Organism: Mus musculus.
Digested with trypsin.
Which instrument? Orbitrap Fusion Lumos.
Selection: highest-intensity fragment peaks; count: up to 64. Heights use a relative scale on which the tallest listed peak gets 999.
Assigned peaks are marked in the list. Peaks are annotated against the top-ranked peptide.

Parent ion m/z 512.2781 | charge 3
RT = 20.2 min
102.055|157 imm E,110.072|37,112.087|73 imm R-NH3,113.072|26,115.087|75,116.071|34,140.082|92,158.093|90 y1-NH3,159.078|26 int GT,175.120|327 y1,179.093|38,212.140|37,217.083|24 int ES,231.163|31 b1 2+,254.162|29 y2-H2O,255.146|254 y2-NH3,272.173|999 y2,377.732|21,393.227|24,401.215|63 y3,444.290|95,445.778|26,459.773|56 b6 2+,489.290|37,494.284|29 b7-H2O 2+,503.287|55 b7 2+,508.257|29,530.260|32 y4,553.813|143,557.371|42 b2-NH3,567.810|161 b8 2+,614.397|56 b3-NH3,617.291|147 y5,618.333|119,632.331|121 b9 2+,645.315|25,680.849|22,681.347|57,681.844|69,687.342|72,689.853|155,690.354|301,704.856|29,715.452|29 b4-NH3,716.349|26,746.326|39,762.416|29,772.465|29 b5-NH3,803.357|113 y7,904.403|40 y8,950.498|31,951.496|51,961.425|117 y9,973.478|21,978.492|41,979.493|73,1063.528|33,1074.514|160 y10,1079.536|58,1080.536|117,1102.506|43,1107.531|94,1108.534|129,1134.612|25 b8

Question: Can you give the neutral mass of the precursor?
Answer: 1533.812 Da, which is the difference m/z − 1.00728 multiplied by 3.

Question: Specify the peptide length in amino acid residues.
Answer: Peptide length = 11 residues.

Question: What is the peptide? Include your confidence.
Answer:
* [TMTpro]-RLGTGESEEPR (99%)

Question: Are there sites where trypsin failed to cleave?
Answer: Number missed: 1, directly after R1.

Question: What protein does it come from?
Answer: 182 kDa tankyrase-1-binding protein (Tnks1bp1, P58871), residues 1201 to 1211.

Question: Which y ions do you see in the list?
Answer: y1, y2, y3, y4, y5, y7, y8, y9 and y10.